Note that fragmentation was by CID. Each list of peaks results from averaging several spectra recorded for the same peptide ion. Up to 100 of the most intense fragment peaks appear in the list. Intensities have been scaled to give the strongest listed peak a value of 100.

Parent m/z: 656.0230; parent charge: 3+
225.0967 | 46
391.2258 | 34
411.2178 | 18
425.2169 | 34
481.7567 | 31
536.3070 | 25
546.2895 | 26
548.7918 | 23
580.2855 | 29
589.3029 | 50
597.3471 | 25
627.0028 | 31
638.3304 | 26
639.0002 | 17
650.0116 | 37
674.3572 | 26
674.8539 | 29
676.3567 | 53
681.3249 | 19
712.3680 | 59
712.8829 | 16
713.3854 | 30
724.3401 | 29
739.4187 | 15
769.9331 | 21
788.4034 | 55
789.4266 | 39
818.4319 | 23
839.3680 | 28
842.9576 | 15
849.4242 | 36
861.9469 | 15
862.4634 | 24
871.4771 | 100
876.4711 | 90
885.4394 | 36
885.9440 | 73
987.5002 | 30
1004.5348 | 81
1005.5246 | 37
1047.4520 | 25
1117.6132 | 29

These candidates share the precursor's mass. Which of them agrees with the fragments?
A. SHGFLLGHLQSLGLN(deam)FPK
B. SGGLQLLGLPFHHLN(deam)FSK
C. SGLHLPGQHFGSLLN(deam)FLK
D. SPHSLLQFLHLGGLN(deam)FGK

SHGFLLGHLQSLGLN(deam)FPK, listed as A. b and y ions that find a matching peak: 18 for A, 0 for B, 0 for C and 0 for D.

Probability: 99%
Peak labels:
- b2, 225.10
- y3, 391.23
- b8++, 425.22
- b9++, 481.76
- b11-H2O++, 580.29
- b11++, 589.30
- y17+++, 627.00
- precursor-H2O+++, 650.01
- b13++, 674.36
- b13++ isotope, 674.85
- y6, 676.36
- b7, 712.37
- y13++, 712.88
- b15++, 788.40
- y7, 789.43
- y15++, 842.96
- b8, 849.42
- b16++, 861.95
- y16-H2O++, 862.46
- y16++, 871.48
- y8, 876.47
- y9-NH3, 987.50
- y9, 1004.53
- y9 isotope, 1005.52
- y10, 1117.61